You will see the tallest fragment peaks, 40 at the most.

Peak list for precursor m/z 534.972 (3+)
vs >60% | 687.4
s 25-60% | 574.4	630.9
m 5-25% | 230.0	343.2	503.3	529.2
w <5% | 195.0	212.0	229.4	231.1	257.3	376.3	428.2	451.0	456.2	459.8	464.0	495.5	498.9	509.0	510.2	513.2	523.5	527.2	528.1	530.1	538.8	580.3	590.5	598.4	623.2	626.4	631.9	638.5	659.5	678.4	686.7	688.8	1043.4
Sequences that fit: {"TQILAASYELHK(+229.16)": "high"}
Modifications: a TMT 6/10/11-plex tag on K12 | Intensity explained: 83% | Bonds covered: 8 of 11 | Protein match: Spectrin beta chain, non-erythrocytic 1 (SPTBN1, Q01082) | Protein positions: 1798-1809 | Protein's organism: Homo sapiens | Observed mass: 1601.894 Da | Residues whose order the peaks leave open: T1-Q2, Y8-L10
Annotation: 376.3 [y1] | 513.2 [y2] | 459.8 [y5 2+] | 503.3 [y6 2+] | 538.8 [y7 2+] | 574.4 [y8 2+] | 630.9 [y9 2+] | 687.4 [y10 2+] | 230.0 [b2] | 456.2 [b4] | 527.2 [b5] | 598.4 [b6] | 580.3 [b6-H2O] | 343.2 [b3 or b7 2+] | 529.2 [p-H2O 3+]

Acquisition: The sample was obtained from Homo sapiens. enzyme=trypsin. Run on Orbitrap Fusion, fragmented with CID. Fragment masses are of low resolution, good to about 0.5 m/z.